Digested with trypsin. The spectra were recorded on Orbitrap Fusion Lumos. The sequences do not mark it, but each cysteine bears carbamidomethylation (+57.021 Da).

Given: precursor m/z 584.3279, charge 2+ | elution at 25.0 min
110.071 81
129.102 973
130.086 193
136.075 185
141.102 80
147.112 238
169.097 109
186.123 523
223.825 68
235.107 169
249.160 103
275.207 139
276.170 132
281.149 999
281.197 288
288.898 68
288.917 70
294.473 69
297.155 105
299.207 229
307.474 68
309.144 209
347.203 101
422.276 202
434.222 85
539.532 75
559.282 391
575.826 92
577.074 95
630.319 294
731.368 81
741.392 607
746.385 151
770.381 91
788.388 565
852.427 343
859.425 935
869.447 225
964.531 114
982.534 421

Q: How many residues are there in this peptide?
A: 10 amino acid residues.

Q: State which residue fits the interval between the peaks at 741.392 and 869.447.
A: The gap comes to 128.055. The residue that fits is glutamine (Q), residue mass 128.059.

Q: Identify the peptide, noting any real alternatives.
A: GKIQGFDFKK
Assignment confidence: very strong, 99%

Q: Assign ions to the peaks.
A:
129.10  y1-18
741.39  y6
186.12  b2
982.53  y8
852.43  y7-17
281.20  b3-18
147.11  y1
299.21  b3
869.45  y7
422.28  y3
130.09  y1-17
746.39  b7
275.21  y2
964.53  y8-18
169.10  b2-17

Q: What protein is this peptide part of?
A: Chalcone isomerase domain-containing protein (Fjoh_0456, A5FMS3), residues 159 to 168.

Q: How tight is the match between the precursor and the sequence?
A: The error is -3.0 ppm relative to the theoretical m/z of 584.3297.